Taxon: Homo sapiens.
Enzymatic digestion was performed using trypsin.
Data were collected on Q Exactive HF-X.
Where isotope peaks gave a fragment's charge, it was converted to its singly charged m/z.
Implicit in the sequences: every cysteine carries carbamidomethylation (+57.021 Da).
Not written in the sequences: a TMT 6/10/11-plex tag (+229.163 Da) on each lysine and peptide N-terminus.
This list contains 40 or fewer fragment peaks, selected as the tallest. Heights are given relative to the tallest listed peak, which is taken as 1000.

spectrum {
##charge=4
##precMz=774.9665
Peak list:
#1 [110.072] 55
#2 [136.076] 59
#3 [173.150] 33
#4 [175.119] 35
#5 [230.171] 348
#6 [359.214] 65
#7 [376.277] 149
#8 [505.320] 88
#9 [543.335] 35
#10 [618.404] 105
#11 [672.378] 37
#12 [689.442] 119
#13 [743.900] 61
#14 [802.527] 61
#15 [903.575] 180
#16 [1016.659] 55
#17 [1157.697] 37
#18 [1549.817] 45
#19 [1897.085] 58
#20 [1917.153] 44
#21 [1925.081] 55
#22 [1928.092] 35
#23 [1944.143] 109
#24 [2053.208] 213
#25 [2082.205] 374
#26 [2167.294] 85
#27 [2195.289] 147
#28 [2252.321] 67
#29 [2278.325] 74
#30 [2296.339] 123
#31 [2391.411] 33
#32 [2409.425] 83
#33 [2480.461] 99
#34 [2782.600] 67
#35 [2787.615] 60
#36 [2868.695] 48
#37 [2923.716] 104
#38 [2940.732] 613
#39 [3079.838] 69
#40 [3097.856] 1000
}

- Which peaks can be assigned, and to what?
  230.171 [cleaved tag], 903.575 [y6], 376.277 [y1], 689.442 [y4], 1944.143 [b11], 618.404 [y3], 505.320 [y2], 2278.325 [b14-NH3], 359.214 [b1], 802.527 [y5], 110.072 [immonium H], 1016.659 [y7], 1157.697 [b6], 672.378 [b4], 543.335 [b3], 2391.411 [b15-NH3]

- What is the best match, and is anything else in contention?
  1. ELAEQKATEKQHITLALEK (very high, 99%)